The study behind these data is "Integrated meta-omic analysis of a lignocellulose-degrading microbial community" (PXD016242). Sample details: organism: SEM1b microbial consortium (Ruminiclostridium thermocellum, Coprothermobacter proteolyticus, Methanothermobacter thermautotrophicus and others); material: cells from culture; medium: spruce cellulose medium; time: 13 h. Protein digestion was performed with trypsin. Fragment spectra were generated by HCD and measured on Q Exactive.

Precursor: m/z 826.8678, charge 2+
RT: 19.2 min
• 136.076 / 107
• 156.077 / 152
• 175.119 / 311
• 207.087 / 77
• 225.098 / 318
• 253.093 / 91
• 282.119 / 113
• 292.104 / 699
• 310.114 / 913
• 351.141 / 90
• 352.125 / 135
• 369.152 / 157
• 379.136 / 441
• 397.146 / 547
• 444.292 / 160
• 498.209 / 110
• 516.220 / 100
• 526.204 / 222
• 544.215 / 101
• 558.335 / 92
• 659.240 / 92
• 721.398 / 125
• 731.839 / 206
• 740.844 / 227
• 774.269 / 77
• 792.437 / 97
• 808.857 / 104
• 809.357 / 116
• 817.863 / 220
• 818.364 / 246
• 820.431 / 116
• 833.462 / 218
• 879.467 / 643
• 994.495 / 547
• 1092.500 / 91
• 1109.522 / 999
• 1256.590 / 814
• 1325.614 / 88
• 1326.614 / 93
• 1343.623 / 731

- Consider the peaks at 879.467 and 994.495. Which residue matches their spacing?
  They sit 115.028 apart, and that matches aspartate (D) (residue mass 115.027).

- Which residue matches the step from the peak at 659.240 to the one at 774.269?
  The spacing comes out at 115.029. That corresponds to aspartate (D), residue mass 115.027.

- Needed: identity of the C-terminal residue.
  Residue: arginine (R).

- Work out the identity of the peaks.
  175.119 y1 +R | 444.292 y4 +GLV | 558.335 y5 +N | 721.398 y6 +Y | 792.437 y7 +A | 879.467 y8 +S | 994.495 y9 +D | 1109.522 y10 +N[Deamidated] | 1256.590 y11 +F | 1343.623 y12 +S | 740.844 y13(2+) +H | 310.114 b3 +GDH | 397.146 b4 +S | 544.215 b5 +F | 659.240 b6 +N[Deamidated] | 774.269 b7 +D | 1092.500 y10-NH3 | 1325.614 y12-H2O | 731.839 y13-H2O(2+) | 292.104 b3-H2O | 379.136 b4-H2O | 526.204 b5-H2O | 282.119 a3 | 369.152 a4 | 516.220 a5 | 817.863 precursor-H2O(2+) | 207.087 int. HS-H2O | 225.098 int. HS | 253.093 int. DH | 136.076 Y immonium | 818.364 precursor-H2O(2+) isotope | 1326.614 y12-H2O isotope

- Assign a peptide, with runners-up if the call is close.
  {"GDHSFN[Deamidated]DSAYNGLVR": "confident"}